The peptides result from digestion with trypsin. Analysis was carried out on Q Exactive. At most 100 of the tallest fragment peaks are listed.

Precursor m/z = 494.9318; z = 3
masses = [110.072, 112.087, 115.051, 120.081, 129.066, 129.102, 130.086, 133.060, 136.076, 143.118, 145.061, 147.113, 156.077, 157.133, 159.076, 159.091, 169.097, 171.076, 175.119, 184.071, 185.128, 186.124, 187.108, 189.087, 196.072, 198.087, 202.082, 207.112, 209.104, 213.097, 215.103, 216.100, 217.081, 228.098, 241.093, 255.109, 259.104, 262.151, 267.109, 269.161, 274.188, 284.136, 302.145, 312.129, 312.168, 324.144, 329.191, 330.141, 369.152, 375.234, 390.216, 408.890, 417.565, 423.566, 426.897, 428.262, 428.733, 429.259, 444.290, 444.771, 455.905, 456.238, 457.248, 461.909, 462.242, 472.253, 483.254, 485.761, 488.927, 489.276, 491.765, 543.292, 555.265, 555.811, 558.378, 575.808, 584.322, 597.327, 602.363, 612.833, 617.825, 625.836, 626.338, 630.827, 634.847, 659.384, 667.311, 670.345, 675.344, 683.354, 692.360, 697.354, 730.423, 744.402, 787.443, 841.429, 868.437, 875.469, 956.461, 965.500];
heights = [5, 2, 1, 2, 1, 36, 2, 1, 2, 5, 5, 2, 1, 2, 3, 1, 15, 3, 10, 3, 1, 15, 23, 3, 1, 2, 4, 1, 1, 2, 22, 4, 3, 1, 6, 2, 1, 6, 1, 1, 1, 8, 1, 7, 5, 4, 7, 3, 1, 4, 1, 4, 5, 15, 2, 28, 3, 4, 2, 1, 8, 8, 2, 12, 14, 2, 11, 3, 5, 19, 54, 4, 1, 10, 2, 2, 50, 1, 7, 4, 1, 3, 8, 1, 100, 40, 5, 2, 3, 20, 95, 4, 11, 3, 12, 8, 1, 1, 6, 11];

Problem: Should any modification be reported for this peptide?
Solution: No, nothing to report.

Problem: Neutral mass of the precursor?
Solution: Using (m/z − 1.00728) × 3, the mass is 1481.774 Da.

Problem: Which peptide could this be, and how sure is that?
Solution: {"VDTGKPWRDVPRG": "secure"}

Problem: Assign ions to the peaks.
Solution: 112.087 (immonium R-NH3), 159.076 (internal TG), 159.091 (immonium W), 186.124 (internal GK), 187.108 (a2), 189.087 (internal DT-CO), 215.103 (b2), 217.081 (internal DT), 312.168 (y3-NH3), 329.191 (y3), 423.566 (y11^3+), 428.262 (y4), 461.909 (y12^3+), 462.242 (b8-NH3^2+), 483.254 (b5-H2O), 488.927 (prec-H2O^3+), 491.765 (y8^2+), 543.292 (y5), 555.265 (internal PWRD), 555.811 (y9^2+), 575.808 (y10-NH3^2+), 584.322 (y10^2+), 625.836 (y11-H2O^2+), 634.847 (y11^2+), 683.354 (y12-H2O^2+), 692.360 (y12^2+), 868.437 (y7-NH3), 965.500 (y8-NH3)
Probable second peptide in the scan: GGSGAGLNLSR, charge 2, m/z 494.76; its peaks: 115.051 (b2), 175.119 (y1), 202.082 (b3), 259.104 (b4), 262.151 (y2), 330.141 (b5), 375.234 (y3), 489.276 (y4), 602.363 (y5), 659.384 (y6), 730.423 (y7), 787.443 (y8)